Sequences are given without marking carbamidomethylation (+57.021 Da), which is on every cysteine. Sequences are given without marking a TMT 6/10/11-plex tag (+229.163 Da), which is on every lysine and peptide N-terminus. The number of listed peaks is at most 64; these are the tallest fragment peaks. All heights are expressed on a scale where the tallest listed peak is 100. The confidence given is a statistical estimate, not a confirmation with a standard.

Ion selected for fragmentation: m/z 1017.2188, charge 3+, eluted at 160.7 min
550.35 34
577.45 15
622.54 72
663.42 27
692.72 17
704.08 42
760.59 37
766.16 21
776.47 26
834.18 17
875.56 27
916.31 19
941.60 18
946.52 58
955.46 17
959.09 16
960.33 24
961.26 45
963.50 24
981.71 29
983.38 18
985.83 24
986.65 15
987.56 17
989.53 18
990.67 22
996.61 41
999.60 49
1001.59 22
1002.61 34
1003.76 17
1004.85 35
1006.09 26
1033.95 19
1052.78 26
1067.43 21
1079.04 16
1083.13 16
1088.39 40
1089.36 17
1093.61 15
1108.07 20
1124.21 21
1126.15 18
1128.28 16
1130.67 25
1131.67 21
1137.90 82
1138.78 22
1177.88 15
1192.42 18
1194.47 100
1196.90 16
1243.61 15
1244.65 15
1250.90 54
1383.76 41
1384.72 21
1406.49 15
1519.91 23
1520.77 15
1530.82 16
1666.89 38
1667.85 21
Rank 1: VFTPGQGNNVYIFPGVALAVILCNTR (fairly high, 90%)
PTMs: only the fixed ones | Monoisotopic mass: 3048.6422 Da | Backbone bonds with an ion: 11 of 25 | Source protein: NAD-dependent malic enzyme, mitochondrial (ME2, P23368) | Measured neutral mass: 3048.635 Da
Identified fragments: 550.35 y4, 663.42 y5, 776.47 y6, 875.56 y7, 946.52 y8, 1130.67 y10, 1383.76 y13, 692.72 y13++, 1530.82 y14, 766.16 y14++, 577.45 b3, 1243.61 b10, 622.54 b10++, 704.08 b11++, 1519.91 b12, 760.59 b12++, 1666.89 b13, 834.18 b13++, 1052.78 b18++, 1088.39 b19++, 1137.90 b20++, 1194.47 b21++, 1250.90 b22++, 1001.59 y18-H2O++, 1131.67 y10 iso1, 1244.65 b10 iso1, 1384.72 y13 iso1, 1520.77 b12 iso1, 1667.85 b13 iso1

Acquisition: Derived from Homo sapiens. The protease used was trypsin. These are CID spectra acquired on Orbitrap Fusion Lumos. Fragment m/z values are accurate only to about 0.5.